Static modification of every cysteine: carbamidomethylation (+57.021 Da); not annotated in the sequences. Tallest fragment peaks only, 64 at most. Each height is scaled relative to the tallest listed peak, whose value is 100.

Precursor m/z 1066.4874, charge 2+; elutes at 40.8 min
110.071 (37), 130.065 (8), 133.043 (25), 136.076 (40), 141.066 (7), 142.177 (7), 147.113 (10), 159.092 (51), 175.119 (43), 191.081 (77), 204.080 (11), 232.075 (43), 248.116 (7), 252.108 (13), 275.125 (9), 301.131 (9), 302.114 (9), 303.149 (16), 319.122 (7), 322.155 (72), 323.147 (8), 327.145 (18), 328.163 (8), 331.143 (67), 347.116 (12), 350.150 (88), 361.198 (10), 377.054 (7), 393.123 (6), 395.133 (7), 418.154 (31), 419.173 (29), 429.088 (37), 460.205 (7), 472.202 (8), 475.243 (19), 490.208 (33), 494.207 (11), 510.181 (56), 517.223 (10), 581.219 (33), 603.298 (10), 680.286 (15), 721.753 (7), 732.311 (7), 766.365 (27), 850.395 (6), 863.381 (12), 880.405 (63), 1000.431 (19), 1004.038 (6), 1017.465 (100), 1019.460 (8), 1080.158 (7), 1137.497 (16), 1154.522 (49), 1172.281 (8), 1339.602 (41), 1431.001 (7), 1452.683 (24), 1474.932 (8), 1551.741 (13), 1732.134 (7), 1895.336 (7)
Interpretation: YWCAVLGQHHNYQNWR
Est. probability: 99%
PTMs: only the fixed ones | Elemental formula: C97H130N30O24S | Mass error: +0.4 ppm | Bonds covered: 14 of 15 | Taxon: Homo sapiens | Observed mass: 2130.960 Da | Order taken from the database: Y1-W2
Assigned peaks:
* 110.07 = imm(H)
* 133.04 = imm(C(cam))
* 136.08 = imm(Y)
* 159.09 = imm(W)
* 175.12 = y1
* 204.08 = int. CA-CO
* 232.08 = int. CA
* 252.11 = int. HN
* 275.13 = int. HH
* 301.13 = int. NW
* 319.12 = int. WC-CO
* 322.16 = a2
* 323.15 = int. GQH
* 331.14 = int. CAV
* 347.12 = int. WC
* 350.15 = b2
* 361.20 = y2
* 418.15 = int. WCA
* 460.21 = int. GQHH
* 475.24 = y3
* 510.18 = b3
* 517.22 = int. WCAV
* 581.22 = b4
* 603.30 = y4
* 680.29 = b5
* 766.37 = y5
* 850.40 = b7
* 863.38 = y6-NH3
* 880.41 = y6
* 1000.43 = y7-NH3
* 1017.47 = y7
* 1137.50 = y8-NH3
* 1154.52 = y8
* 1339.60 = y10
* 1452.68 = y11

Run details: Biological source: Homo sapiens. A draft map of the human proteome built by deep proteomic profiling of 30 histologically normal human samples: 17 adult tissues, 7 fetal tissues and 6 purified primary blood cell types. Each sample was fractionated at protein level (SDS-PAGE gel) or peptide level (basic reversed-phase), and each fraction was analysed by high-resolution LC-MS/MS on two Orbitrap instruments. Sample details: clinical group: histologically normal; time: adult; material: platelets; extract: SDS-PAGE gel protein fractionation; method: gel fractionation, LTQ Orbitrap Velos; fraction: 18. Proteolytic enzyme: trypsin. Fragmentation = HCD.